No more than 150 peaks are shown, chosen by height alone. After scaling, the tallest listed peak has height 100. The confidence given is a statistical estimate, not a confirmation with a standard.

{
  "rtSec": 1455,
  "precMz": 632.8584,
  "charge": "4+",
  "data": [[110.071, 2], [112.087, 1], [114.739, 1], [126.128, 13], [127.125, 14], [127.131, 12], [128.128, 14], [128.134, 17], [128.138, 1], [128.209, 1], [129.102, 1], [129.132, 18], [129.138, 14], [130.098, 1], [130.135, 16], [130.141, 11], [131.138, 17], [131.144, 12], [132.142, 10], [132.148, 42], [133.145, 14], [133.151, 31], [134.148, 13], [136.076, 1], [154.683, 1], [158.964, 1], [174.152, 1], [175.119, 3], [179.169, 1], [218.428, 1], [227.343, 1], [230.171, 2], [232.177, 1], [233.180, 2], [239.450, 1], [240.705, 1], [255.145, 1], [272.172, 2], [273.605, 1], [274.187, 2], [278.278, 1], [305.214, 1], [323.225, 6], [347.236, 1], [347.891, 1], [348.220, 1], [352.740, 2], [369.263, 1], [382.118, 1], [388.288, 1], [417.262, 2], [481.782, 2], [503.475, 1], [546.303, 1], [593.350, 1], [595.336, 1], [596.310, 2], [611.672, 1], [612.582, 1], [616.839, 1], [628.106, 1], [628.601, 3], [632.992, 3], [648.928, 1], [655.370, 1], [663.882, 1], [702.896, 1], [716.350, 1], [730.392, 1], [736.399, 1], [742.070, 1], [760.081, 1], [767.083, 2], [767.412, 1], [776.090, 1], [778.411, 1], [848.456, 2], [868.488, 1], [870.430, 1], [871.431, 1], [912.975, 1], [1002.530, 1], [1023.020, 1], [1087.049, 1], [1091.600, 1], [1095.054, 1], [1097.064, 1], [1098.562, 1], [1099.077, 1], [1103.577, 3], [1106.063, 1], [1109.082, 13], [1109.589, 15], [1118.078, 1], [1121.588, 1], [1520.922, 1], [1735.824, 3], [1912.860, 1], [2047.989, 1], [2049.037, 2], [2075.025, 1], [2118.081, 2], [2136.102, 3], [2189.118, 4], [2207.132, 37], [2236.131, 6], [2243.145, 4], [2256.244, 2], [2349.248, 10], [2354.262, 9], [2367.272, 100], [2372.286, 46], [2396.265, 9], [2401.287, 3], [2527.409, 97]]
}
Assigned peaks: 175.119 (y1) | 272.172 (y2) | 352.740 (y3++) | 417.262 (y4++) | 481.782 (y5++) | 1091.600 (y6) | 546.303 (y6++) | 848.456 (b9++) | 912.975 (b10++) | 255.145 (y2-NH3) | 628.601 (prec-NH3++++) | 112.087 (imm(R-NH3)) | 305.214 (cleaved tag) | 126.128 (reporter) | 127.125 (reporter) | 127.131 (reporter) | 128.128 (reporter) | 128.134 (reporter) | 128.138 (reporter) | 129.132 (reporter) | 129.138 (reporter) | 130.135 (reporter) | 130.141 (reporter) | 131.138 (reporter) | 131.144 (reporter) | 132.142 (reporter) | 132.148 (reporter) | 133.145 (reporter) | 133.151 (reporter) | 134.148 (reporter)
Putative IDs:
- (+304.21)-KEEEGQK(+304.21)EEEK(+304.21)PR (prob. 50%)
- K(+304.21)EEEGQK(+304.21)EEEK(+304.21)PR (prob. 35%)
From protein: PC4 and SFRS1-interacting protein (Psip1, Q812D1)

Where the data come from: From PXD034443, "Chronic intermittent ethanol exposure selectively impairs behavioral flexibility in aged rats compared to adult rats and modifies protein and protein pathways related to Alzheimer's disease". The sample was sourced from Rattus norvegicus. Enzyme: trypsin. The measurements were made on Q Exactive HF.